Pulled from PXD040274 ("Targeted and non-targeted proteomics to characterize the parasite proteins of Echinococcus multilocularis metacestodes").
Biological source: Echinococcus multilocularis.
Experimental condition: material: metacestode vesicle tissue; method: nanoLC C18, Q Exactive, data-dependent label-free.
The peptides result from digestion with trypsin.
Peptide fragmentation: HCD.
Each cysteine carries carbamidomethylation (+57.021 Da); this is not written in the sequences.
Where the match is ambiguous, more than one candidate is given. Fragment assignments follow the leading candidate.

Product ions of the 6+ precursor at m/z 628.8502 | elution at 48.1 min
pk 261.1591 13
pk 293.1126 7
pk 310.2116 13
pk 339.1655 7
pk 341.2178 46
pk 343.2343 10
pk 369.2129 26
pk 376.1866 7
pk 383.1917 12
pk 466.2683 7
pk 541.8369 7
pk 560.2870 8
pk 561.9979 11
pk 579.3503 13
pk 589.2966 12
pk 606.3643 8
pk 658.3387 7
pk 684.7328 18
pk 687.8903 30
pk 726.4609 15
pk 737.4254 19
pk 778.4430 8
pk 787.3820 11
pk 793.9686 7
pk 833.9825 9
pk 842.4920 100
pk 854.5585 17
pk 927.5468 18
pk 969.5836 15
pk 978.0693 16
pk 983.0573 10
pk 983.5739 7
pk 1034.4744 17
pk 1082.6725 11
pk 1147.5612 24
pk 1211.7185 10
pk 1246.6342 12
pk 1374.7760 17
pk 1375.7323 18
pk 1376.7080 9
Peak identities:
343.2343,y3
726.4609,y6
854.5585,y7
969.5836,y8
1082.6725,y9
541.8369,y9²⁺
1211.7185,y10
606.3643,y10²⁺
1374.7760,y11
687.8903,y11²⁺
737.4254,y12²⁺
793.9686,y13²⁺
842.4920,y14²⁺
561.9979,y14³⁺
927.5468,y16²⁺
978.0693,y17²⁺
684.7328,y18³⁺
261.1591,b2
376.1866,b3
589.2966,b5
1034.4744,b9
1147.5612,b10
1246.6342,b11
833.9825,y14-NH3²⁺
293.1126,internal YE
310.2116,internal PLV
341.2178,internal LNI
369.2129,internal IPTG
466.2683,internal PTGIP
579.3503,internal PTGIPL
Top hit: FLDNVSDKDIVELNIPTGIPLVYELDKNLRPVK as its M+1 isotope (good, 90%) or FLDNVSDKDIVELN[Deamidated]IPTGIPLVYELDKNLRPVK (speculative, 10%)
Monoisotopic mass: 3766.0557 Da
Share of listed intensity explained: 85%
Cleavages seen: 19 of 32
Source protein: phosphoglycerate mutase (2,3-diphosphoglycerate-dependent) (EmuJ_000799500, A0A068YDW9)
Location: 195-227
Taxon: Echinococcus multilocularis
Measured neutral mass: 3767.058 Da (M+1 peak)
Stretches of unproven order: F1-L2, N4-V5, S6-D9, E12-I15, G18-I19, N28-R30, P31-K33